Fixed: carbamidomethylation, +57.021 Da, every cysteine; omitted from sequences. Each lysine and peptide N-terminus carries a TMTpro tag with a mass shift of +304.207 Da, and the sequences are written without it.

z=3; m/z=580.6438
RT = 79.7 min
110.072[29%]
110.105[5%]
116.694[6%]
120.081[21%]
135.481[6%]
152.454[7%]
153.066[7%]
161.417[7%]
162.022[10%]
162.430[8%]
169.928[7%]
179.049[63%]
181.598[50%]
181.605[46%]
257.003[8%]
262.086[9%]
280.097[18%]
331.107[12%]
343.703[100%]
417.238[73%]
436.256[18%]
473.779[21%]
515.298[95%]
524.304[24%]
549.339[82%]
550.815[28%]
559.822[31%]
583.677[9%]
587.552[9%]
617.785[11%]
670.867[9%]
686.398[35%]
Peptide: MLHFLTAVVGSTC
How sure: 99%
Lower-ranked matches: n/a
PTMs: only the fixed ones | Chemical formula: C71[13C]7H127N17[15N]2O21S2 | Theoretical neutral mass: 1738.9071 Da | Precursor mass error: +1.4 ppm | Backbone bonds with an ion: 9 of 12 | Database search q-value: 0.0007 | Protein match: Ataxin-2-like protein (Atxn2l, Q7TQH0) | Residues: 121-133 | Protein's organism: Mus musculus | Termini: one end was not made by the enzyme | Stretches of unproven order: V8-S11
Annotation: 179.049 -> y1, 280.097 -> y2, 436.256 -> b1, 549.339 -> b2, 686.398 -> b3, 343.703 -> b3 2+, 417.238 -> b4 2+, 473.779 -> b5 2+, 524.304 -> b6 2+, 559.822 -> b7 2+, 262.086 -> y2-H2O, 515.298 -> b6-H2O 2+, 550.815 -> b7-H2O 2+, 110.072 -> imm. H, 120.081 -> imm. F

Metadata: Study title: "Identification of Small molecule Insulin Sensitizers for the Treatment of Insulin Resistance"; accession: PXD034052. The analysed material came from Mus musculus. Recorded for this sample: multiplex: pooled TMTpro-16plex channels of mixed experimental conditions. Digestion was done with trypsin. Instrument and fragmentation method: Orbitrap Eclipse, HCD.